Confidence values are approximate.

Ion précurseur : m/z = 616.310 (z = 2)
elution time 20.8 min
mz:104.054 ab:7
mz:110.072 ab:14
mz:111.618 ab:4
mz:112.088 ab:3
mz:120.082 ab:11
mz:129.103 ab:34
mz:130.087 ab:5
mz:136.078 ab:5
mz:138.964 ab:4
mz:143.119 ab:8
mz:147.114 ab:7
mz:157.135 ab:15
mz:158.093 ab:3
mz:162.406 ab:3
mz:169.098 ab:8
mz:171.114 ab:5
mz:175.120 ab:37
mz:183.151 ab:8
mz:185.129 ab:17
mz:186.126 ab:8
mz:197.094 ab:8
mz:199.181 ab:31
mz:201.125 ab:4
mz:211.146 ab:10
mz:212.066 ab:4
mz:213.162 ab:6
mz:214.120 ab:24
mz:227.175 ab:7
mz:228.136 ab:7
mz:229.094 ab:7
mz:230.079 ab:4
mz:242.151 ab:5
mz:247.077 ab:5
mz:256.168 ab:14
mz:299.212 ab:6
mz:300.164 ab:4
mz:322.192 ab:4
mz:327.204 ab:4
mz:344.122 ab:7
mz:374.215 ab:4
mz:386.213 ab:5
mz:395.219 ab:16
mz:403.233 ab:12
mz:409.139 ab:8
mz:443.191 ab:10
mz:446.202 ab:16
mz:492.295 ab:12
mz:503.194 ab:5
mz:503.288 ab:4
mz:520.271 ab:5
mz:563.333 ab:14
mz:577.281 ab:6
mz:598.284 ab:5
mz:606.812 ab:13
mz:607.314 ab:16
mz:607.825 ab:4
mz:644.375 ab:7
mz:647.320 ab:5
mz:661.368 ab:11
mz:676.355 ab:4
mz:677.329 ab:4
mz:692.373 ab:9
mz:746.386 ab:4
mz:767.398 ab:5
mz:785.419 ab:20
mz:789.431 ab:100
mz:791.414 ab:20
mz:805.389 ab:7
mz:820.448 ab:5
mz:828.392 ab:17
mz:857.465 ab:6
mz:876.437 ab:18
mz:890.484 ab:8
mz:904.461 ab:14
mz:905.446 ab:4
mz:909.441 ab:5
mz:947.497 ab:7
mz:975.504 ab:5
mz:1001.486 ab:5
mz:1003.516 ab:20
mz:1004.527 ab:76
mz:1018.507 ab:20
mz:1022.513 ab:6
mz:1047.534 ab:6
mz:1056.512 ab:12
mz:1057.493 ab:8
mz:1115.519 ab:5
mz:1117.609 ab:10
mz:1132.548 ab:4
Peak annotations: y(1)-H2O+ = 129.103, y(1)-NH3+ = 130.087, y(1)+ = 147.114, a(2)+ = 186.126, b(2)-NH3+ = 197.094, b(2)+ = 214.120, a(3)+ = 300.164, prec-H2O++ = 607.314, y(6)+ = 805.389, y(7)+ = 904.461, y(8)-NH3+ = 1001.486, y(8)+ = 1018.507
Top hit: NVNVTWNQEK
Certainty: strong, 90%
Modified residues: none | Order not fixed by the main ion series: N1-V2, T5-E9

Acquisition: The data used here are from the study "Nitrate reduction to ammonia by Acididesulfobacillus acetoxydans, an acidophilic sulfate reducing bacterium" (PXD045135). Sample from Acididesulfobacillus acetoxydans. Sample conditions: strain: DSM 29876; material: cells; medium: anoxic basal medium with glycerol and yeast extract; time: mid-exponential phase; treatment: nitrate as electron acceptor (20 mM nitrate). Protease used: trypsin. MS/MS on Orbitrap Exploris 480, fragmentation by HCD.